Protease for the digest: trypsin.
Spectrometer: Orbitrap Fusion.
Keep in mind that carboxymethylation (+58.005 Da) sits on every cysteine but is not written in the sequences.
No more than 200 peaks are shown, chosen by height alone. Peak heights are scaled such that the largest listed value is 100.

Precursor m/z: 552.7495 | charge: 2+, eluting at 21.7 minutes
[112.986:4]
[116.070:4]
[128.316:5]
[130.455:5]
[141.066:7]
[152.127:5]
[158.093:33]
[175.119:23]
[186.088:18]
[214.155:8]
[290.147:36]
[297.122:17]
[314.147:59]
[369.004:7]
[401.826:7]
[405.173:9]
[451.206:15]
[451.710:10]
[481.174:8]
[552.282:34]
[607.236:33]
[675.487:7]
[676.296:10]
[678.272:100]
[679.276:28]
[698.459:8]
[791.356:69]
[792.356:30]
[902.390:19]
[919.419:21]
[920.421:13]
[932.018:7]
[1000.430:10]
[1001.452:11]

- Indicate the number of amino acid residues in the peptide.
  Length: 10 residues.

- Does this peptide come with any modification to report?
  Modifications to report: none.

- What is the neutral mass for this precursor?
  Using (m/z − 1.00728) × 2, the mass is 1103.484 Da.

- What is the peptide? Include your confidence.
  NAQIASDDDR (99%)

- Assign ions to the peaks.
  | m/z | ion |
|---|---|
| 158.09 | a2 |
| 175.12 | y1 |
| 186.09 | b2 |
| 290.15 | y2 |
| 297.12 | b3-NH3 |
| 314.15 | b3 |
| 405.17 | y3 |
| 451.21 | y8-H2O++ |
| 451.71 | y8-H2O++ isotope |
| 607.24 | y5 |
| 678.27 | y6 |
| 679.28 | y6 isotope |
| 791.36 | y7 |
| 792.36 | y7 isotope |
| 902.39 | y8-NH3 |
| 919.42 | y8 |
| 920.42 | y8 isotope |

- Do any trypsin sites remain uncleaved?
  Count: 0.

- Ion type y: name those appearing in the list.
  y1, y2, y3, y5, y6, y7 and y8.

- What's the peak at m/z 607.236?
  The signal at m/z 607.236 is annotated y5: the last 5 residues (SDDDR), charge 1+.

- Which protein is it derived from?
  Uncharacterized protein (MEDL_23928, A0A8S3RK78), residues 466 to 475.